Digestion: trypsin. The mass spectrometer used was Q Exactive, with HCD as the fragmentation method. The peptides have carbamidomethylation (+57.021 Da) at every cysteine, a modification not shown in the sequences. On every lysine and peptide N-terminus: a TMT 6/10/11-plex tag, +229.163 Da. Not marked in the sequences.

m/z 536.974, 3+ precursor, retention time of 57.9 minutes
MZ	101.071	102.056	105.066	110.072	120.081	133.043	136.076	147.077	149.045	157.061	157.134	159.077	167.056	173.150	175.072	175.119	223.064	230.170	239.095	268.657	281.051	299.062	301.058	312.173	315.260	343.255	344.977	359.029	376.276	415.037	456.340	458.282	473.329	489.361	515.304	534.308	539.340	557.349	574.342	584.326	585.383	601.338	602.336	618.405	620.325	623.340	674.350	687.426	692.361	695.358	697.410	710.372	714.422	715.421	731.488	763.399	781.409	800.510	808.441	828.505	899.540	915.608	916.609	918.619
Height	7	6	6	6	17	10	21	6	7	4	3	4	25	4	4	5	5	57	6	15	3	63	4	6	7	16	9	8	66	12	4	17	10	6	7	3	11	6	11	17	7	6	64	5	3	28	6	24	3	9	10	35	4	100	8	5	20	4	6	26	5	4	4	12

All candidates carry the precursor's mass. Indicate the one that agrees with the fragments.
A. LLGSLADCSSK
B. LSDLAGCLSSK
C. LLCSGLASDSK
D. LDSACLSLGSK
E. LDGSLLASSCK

E fits best. Number of matched b and y ions: 5 for A, 2 for B, 3 for C, 3 for D and 13 for E.

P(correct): 99%
Fragment ions:
715.421,b5
376.276,y1
602.336,b4
230.170,tag ion
710.372,y4
623.340,y3
828.505,b6
687.426,a5
781.409,y5
584.326,b4-H2O
458.282,b2
343.255,b1
268.657,y2++
574.342,a4
133.043,immonium C(cam)
697.410,b5-H2O
515.304,b3
315.260,a1
147.077,int. SS-CO
312.173,y3++
763.399,y5-H2O
899.540,b7
157.061,int. SS-H2O
175.072,int. SS
800.510,a6
159.077,int. AS
692.361,y4-H2O